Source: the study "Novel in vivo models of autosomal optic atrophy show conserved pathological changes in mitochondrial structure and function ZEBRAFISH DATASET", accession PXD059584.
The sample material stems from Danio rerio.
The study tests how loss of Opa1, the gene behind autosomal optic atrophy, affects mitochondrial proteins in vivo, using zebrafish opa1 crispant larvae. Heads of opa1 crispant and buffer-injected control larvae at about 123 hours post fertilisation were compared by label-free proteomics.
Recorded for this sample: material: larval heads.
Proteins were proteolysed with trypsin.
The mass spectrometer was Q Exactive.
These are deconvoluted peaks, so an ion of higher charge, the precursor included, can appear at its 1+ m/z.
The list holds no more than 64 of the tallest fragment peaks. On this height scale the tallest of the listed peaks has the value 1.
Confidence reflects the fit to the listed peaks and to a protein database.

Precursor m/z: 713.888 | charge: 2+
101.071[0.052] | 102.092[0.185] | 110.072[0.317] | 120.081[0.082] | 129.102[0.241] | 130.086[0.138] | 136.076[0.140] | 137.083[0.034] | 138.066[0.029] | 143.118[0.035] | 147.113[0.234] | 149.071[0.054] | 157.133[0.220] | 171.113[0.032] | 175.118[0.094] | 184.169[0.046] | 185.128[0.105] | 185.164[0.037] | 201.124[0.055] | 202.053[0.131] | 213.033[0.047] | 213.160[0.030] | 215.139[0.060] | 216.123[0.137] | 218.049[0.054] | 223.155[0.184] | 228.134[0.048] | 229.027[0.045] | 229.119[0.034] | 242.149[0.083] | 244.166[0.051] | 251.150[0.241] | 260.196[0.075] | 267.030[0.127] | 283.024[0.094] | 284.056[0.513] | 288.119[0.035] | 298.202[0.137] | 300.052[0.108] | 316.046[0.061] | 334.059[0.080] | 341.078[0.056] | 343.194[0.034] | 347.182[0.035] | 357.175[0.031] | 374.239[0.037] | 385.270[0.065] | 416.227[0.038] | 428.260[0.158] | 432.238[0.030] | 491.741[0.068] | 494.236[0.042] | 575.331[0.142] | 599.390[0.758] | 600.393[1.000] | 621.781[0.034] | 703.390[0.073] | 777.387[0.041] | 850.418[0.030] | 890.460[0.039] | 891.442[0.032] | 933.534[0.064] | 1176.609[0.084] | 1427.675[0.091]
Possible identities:
1. HLNEPSVLYNLK [99%]
Modified residues: none; Share of listed intensity explained: 25%; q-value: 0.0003; Termini: one end was not made by the enzyme; Order taken from the database: H1-L2, N3-E4, P5-V7
Annotated peaks:
* 110.072 = imm. H
* 129.102 = y1-H2O
* 130.086 = y1-NH3
* 136.076 = imm. Y
* 147.113 = y1
* 223.155 = a2
* 251.150 = b2
* 260.196 = y2
* 347.182 = b3-H2O
* 357.175 = int(LNE)
* 374.239 = y3
* 494.236 = b4
* 777.387 = b7
* 890.460 = b8
* 933.534 = y8